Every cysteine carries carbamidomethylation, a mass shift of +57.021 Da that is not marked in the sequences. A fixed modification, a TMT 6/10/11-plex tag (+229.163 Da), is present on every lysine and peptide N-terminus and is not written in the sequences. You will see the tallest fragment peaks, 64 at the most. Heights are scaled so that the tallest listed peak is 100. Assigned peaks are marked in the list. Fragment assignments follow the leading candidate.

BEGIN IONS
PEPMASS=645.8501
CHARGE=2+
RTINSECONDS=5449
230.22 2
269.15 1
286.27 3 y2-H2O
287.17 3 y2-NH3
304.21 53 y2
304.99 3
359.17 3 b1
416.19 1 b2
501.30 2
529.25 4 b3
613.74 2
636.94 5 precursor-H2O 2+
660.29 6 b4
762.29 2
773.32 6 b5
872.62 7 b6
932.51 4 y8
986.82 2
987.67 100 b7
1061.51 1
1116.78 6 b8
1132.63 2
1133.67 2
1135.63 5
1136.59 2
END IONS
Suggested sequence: EGLMIVDER, probability 0.99
Modified residues: only the fixed ones | Theoretical neutral mass: 1289.6852 Da | Bond coverage: 8 of 8 | Source protein: Formimidoyltransferase-cyclodeaminase (PAPYR_10839, A0ABQ8U6W1) | Protein positions: 289-297 | Taxon: Paratrimastix pyriformis | Order not shown by the fragments: none

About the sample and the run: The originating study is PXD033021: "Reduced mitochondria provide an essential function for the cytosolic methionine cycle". Sample: Paratrimastix pyriformis. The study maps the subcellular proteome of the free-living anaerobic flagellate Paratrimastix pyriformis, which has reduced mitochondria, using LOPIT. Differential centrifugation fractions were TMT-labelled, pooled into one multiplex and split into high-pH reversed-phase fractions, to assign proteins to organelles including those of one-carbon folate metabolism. Conditions of this sample: material: cells; tmt channels: differential centrifugation subcellular fractions (LOPIT). Protease for the digest: trypsin. MS2 spectra: CID, acquired on Orbitrap Fusion. MS2 resolution: low (0.5 m/z tolerance).